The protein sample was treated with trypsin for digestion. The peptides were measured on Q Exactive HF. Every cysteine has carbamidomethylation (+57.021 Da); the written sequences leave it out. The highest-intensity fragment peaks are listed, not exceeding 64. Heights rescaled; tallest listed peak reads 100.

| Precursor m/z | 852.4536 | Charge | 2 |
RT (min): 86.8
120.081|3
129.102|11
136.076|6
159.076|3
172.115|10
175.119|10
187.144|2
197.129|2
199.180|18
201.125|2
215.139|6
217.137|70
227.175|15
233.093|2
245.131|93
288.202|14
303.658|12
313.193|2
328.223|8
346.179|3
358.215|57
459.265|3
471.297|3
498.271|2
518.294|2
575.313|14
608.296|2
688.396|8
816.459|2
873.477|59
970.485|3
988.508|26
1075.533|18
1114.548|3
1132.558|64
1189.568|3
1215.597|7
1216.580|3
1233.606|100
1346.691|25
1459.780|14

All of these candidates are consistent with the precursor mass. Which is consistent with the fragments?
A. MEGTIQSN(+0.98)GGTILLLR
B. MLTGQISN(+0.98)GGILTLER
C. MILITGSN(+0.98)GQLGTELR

C = MILITGSN(+0.98)GQLGTELR.

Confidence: high
Fragment annotation:
m/z 1233.606: y12
m/z 245.131: b2
m/z 217.137: a2
m/z 1132.558: y11
m/z 873.477: y8
m/z 358.215: b3
m/z 988.508: y9
m/z 1346.691: y13
m/z 199.180: internal IL-CO
m/z 1075.533: y10
m/z 227.175: internal IL
m/z 1459.780: y14
m/z 575.313: y5
m/z 288.202: y2
m/z 175.119: y1
m/z 688.396: y6
m/z 328.223: internal LIT
m/z 1215.597: y12-H2O
m/z 215.139: internal IT
m/z 1216.580: y12-NH3
m/z 970.485: y9-H2O
m/z 471.297: b4
m/z 1114.548: y11-H2O
m/z 159.076: internal TG
m/z 518.294: y4
m/z 816.459: y7
m/z 608.296: y12-H2O^2
m/z 187.144: internal IT-CO
m/z 197.129: internal IT-H2O